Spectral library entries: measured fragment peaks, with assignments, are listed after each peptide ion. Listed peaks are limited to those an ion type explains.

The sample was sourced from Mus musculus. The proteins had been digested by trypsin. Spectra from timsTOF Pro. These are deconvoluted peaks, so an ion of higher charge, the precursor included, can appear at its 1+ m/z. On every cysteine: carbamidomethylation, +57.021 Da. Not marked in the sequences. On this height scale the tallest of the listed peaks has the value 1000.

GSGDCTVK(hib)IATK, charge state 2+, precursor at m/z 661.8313
248.164 (18)(y2) 319.196 (21)(y3) 432.282 (27)(y4) 477.141 (14)(b5) 560.172 (13)(b6-H2O) 628.402 (11)(y5-H2O)
646.411 (73)(y5) 677.250 (18)(b7) 745.481 (61)(y6) 846.527 (67)(y7) 891.389 (16)(b8) 1004.473 (32)(b9)
1006.557 (33)(y8) 1075.502 (13)(b10) 1121.589 (22)(y9) 1161.600 (17)(y10-NH3) 1178.605 (45)(y10) 1265.632 (28)(y11)
1322.655 (1000)(precursor)
Assignment confidence: 0.90

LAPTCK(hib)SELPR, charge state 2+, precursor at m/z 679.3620
385.256 (16)(y3) 488.253 (33)(y7(2+)) 514.302 (17)(y4) 578.297 (39)(y9-H2O(2+)) 601.329 (56)(y5) 815.454 (18)(y6)
975.491 (60)(y7) 1173.594 (1000)(y9) 1244.628 (124)(y10) 1357.714 (643)(precursor)
Assignment confidence: 0.90